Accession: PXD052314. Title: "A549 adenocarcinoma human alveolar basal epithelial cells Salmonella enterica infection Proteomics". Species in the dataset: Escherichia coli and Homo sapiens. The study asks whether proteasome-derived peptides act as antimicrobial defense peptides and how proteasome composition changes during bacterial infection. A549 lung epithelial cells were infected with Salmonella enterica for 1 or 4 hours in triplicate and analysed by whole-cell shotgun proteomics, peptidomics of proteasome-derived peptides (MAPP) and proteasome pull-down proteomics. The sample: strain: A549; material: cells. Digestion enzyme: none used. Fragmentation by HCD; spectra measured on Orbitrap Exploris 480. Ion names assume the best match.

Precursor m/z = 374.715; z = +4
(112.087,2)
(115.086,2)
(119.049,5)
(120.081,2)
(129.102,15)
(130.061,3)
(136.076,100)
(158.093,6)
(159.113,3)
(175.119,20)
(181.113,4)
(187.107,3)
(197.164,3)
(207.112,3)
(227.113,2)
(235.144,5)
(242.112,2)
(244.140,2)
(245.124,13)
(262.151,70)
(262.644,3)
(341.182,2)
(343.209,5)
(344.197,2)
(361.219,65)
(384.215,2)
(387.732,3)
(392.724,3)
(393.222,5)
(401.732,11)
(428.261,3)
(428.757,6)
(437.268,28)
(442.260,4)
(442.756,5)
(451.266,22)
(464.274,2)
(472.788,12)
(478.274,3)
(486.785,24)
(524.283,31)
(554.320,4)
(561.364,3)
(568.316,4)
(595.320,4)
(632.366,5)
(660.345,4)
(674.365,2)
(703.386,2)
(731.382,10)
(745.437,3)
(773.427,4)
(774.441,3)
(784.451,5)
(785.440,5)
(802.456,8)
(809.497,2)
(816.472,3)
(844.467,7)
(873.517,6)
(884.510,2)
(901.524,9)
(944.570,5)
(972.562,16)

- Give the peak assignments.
    175.12 y1
  262.15 y2
  361.22 y3
  181.11 y3++
  524.28 y4
  262.64 y4++
  595.32 y5
  802.46 b7
  401.73 b7++
  901.52 b8
  451.27 b8++
  972.56 b9
  486.79 b9++
  568.32 b10++
  158.09 y1-NH3
  244.14 y2-H2O
  245.12 y2-NH3
  343.21 y3-H2O
  344.20 y3-NH3
  784.45 b7-H2O
  392.72 b7-H2O++
  393.22 b7-NH3++
  442.26 b8-H2O++
  442.76 b8-NH3++
  478.27 b9-NH3++
  944.57 a9
  159.11 internal-SV-CO
  187.11 internal-SV
  242.11 internal-PGS
  341.18 internal-PGSV
  112.09 R-NH3 immonium
  136.08 Y immonium

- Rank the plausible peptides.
  KLYRPGSVAYVSR (confidence 99%)